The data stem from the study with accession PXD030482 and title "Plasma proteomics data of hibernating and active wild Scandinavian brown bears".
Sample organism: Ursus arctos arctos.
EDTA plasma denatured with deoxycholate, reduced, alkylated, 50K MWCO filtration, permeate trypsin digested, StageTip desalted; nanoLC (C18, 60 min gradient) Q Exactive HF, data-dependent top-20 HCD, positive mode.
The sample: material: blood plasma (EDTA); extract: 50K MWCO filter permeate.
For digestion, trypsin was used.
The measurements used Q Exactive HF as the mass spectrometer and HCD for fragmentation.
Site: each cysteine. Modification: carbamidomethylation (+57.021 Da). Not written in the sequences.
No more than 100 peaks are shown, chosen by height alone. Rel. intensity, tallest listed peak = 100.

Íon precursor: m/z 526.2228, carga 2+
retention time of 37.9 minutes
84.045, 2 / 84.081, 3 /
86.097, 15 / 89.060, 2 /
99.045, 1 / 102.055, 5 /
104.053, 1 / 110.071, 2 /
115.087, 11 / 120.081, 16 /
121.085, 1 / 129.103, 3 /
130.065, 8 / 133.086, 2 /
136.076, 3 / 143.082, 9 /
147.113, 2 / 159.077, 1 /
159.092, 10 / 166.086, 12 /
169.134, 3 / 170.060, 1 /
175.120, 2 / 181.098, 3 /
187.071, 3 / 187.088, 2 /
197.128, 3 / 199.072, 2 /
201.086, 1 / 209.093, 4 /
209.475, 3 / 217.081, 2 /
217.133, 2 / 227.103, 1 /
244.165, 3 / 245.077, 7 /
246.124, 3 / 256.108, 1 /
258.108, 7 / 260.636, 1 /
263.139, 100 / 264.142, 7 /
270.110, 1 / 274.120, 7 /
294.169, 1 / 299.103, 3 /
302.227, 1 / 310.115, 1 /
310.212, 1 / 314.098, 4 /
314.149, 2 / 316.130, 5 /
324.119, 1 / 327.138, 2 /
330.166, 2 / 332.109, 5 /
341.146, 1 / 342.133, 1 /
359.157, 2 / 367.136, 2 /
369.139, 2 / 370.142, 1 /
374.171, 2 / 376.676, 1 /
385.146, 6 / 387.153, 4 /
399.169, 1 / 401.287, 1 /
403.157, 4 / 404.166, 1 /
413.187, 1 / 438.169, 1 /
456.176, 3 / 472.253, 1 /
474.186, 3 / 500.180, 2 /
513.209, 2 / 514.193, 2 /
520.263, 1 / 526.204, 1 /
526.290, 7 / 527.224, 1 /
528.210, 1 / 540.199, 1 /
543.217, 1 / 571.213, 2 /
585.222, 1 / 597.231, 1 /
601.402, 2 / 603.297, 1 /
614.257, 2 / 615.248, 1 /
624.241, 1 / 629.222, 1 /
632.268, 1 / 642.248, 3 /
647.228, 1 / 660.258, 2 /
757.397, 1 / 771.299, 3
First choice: AADESWEPF (confidence 99%)
Chemical formula: C48H62N10O17 | Monoisotopic mass: 1050.4294 Da | Share of listed intensity explained: 64% | Bond coverage: 7 of 8 | Neutral mass: 1050.431 Da | Termini: one end was not made by the enzyme
Marked peaks:
- 84.045: immonium E-18
- 102.055: immonium E
- 115.087: a2
- 120.081: immonium F
- 121.085: immonium F+i
- 143.082: b2
- 159.077: internal AD-28
- 159.092: immonium W
- 166.086: y1
- 187.071: internal AD
- 199.072: internal ES-18
- 209.093: internal EP-18
- 217.081: internal ES
- 227.103: internal EP
- 245.077: internal DE
- 246.124: internal SW-28
- 256.108: internal SW-18
- 258.108: b3
- 263.139: y2
- 264.142: y2+i
- 274.120: internal SW
- 314.098: internal DES-18
- 316.130: internal WE
- 332.109: internal DES
- 359.157: a4
- 369.139: b4-18
- 374.171: y3-18
- 387.153: b4
- 456.176: b5-18
- 474.186: b5
- 632.268: a6
- 642.248: b6-18
- 660.258: b6
- 771.299: b7-18